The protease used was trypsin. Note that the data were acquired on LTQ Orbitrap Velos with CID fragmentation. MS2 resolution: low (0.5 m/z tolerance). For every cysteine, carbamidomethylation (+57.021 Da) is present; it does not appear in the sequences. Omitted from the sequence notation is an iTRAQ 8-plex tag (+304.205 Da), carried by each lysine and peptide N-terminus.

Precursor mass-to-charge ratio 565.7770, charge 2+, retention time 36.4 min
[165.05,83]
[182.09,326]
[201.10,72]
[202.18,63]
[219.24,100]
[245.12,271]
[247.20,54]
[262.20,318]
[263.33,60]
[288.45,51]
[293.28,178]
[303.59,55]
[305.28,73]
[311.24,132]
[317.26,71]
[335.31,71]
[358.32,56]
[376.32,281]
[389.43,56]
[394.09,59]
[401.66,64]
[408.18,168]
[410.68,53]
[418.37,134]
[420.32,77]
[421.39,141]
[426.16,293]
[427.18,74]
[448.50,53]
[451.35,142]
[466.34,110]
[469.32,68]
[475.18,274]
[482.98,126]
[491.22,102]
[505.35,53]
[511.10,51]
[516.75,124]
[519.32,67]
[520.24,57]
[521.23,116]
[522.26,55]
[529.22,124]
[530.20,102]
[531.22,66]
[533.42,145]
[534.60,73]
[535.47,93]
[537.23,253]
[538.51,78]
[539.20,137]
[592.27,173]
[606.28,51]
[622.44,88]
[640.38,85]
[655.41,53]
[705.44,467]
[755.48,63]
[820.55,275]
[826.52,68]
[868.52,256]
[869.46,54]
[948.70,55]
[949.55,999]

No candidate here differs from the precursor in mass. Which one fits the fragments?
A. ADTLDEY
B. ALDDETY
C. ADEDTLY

A, sequence ADTLDEY. The counts of b and y ions that match are 12 for A, 4 for B and 7 for C.

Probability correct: 99%
Interpreted peaks:
165.05 y1-NH3
182.09 y1
311.24 y2
376.32 b1
408.18 y3-H2O
426.16 y3
427.18 y3 isotope
491.22 b2
521.23 y4-H2O
522.26 y4-H2O isotope
539.20 y4
592.27 b3
640.38 y5
705.44 b4
755.48 y6
820.55 b5
949.55 b6